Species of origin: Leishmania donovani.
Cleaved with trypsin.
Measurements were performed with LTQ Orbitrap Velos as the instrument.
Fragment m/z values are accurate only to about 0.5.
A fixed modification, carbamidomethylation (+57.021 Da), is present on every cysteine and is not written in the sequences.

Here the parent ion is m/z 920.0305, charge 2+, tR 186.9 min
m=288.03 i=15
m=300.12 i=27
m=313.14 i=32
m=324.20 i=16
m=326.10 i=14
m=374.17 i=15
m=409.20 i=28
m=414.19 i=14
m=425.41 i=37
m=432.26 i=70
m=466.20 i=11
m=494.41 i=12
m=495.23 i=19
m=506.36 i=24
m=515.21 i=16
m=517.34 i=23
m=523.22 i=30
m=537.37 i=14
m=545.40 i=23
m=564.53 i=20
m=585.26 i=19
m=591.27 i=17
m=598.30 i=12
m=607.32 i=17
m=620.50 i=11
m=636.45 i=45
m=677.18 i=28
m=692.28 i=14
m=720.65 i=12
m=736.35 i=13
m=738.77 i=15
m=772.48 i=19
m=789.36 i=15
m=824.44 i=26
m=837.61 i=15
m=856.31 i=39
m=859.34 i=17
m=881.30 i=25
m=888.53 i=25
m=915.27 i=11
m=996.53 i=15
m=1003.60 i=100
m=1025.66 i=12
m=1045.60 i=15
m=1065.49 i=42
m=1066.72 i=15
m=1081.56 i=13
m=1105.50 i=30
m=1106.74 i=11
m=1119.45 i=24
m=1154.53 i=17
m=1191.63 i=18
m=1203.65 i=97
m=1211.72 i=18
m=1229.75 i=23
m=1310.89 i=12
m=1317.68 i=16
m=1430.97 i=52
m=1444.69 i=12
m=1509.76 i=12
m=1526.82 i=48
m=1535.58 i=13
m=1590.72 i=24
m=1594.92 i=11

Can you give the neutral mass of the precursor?
The calculation (m/z − 1.00728) × 2 returns 1838.046 Da.

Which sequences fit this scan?
#1 VVNPLLTVDDEVLTALK (prob. 0.99)

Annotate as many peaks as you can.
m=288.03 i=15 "unknown"
m=300.12 i=27 "unknown"
m=313.14 i=32 "b3"
m=324.20 i=16 "unknown"
m=326.10 i=14 "unknown"
m=374.17 i=15 "unknown"
m=409.20 i=28 "unknown"
m=414.19 i=14 "unknown"
m=425.41 i=37 "unknown"
m=432.26 i=70 "y4"
m=466.20 i=11 "unknown"
m=494.41 i=12 "unknown"
m=495.23 i=19 "unknown"
m=506.36 i=24 "b5-NH3"
m=515.21 i=16 "unknown"
m=517.34 i=23 "unknown"
m=523.22 i=30 "b5"
m=537.37 i=14 "unknown"
m=545.40 i=23 "y5"
m=564.53 i=20 "unknown"
m=585.26 i=19 "unknown"
m=591.27 i=17 "unknown"
m=598.30 i=12 "unknown"
m=607.32 i=17 "unknown"
m=620.50 i=11 "unknown"
m=636.45 i=45 "b6"
m=677.18 i=28 "unknown"
m=692.28 i=14 "unknown"
m=720.65 i=12 "unknown"
m=736.35 i=13 "unknown"
m=738.77 i=15 "unknown"
m=772.48 i=19 "unknown"
m=789.36 i=15 "unknown"
m=824.44 i=26 "unknown"
m=837.61 i=15 "unknown"
m=856.31 i=39 "unknown"
m=859.34 i=17 "unknown"
m=881.30 i=25 "unknown"
m=888.53 i=25 "y8"
m=915.27 i=11 "unknown"
m=996.53 i=15 "unknown"
m=1003.60 i=100 "y9"
m=1025.66 i=12 "unknown"
m=1045.60 i=15 "unknown"
m=1065.49 i=42 "unknown"
m=1066.72 i=15 "unknown"
m=1081.56 i=13 "unknown"
m=1105.50 i=30 "unknown"
m=1106.74 i=11 "unknown"
m=1119.45 i=24 "unknown"
m=1154.53 i=17 "unknown"
m=1191.63 i=18 "unknown"
m=1203.65 i=97 "y11"
m=1211.72 i=18 "unknown"
m=1229.75 i=23 "unknown"
m=1310.89 i=12 "unknown"
m=1317.68 i=16 "unknown"
m=1430.97 i=52 "unknown"
m=1444.69 i=12 "unknown"
m=1509.76 i=12 "unknown"
m=1526.82 i=48 "y14"
m=1535.58 i=13 "unknown"
m=1590.72 i=24 "unknown"
m=1594.92 i=11 "unknown"

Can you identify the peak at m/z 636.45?
What appears at m/z 636.45 is b6, namely the first 6 residues (VVNPLL), charge 1+.

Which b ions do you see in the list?
b3, b5 and b6.

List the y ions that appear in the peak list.
y4, y5, y8, y9, y11 and y14.

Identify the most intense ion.
The peak at m/z 1003.60 is y9: the last 9 residues (DDEVLTALK), charge 1+.